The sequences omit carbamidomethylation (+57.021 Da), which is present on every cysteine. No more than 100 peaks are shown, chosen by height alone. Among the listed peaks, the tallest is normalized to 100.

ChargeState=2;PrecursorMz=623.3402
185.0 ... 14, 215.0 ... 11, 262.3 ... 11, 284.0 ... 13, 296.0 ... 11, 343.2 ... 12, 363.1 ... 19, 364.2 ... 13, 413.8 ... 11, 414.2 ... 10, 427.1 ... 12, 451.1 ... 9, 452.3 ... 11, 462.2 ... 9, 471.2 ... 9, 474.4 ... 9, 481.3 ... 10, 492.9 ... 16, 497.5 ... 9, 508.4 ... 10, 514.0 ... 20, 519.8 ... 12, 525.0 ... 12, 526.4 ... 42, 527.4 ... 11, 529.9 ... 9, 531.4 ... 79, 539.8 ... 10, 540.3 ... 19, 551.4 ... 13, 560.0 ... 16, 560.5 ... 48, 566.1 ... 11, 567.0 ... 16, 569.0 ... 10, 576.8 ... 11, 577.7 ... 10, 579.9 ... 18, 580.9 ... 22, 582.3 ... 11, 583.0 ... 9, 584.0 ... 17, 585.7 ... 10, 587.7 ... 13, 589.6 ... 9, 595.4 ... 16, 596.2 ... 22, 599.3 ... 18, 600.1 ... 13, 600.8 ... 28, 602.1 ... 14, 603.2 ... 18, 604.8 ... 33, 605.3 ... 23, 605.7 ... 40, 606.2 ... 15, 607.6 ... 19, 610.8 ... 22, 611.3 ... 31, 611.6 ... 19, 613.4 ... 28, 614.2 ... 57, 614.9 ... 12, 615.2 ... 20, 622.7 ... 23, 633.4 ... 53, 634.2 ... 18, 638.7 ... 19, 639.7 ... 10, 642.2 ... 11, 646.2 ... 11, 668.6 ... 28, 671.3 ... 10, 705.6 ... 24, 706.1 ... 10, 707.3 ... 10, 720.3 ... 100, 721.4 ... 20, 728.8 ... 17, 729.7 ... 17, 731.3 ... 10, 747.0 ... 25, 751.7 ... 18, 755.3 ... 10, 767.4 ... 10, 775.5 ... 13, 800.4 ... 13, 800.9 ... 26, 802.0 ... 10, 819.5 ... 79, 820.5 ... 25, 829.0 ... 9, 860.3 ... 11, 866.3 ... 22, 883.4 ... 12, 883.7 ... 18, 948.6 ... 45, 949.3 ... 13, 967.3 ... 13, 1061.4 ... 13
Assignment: ALLEVSGNVTDK
Estimated confidence: secure, 99%
Could also be: nothing close
PTMs: none | Intensity explained: 32% | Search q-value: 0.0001 | Residues whose order the peaks leave open: A1-L2, G7-T10, D11-K12
Explained peaks: y2 262.3 | y6 633.4 | y7 720.3 | y8 819.5 | y9 948.6 | y10^2 531.4 | b5 526.4 | b6 613.4 | b5-H2O 508.4 | b6-H2O 595.4 | b8-NH3 767.4 | precursor-H2O^2 614.2 | b5 M+1 527.4 | y6 M+1 634.2 | y7 M+1 721.4 | y8 M+1 820.5

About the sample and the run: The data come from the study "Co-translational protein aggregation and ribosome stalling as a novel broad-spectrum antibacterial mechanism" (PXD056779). Source species: Escherichia coli. Cleaved with trypsin. The spectra were recorded on LTQ Orbitrap Elite. Fragment masses are of low resolution, good to about 0.5 m/z.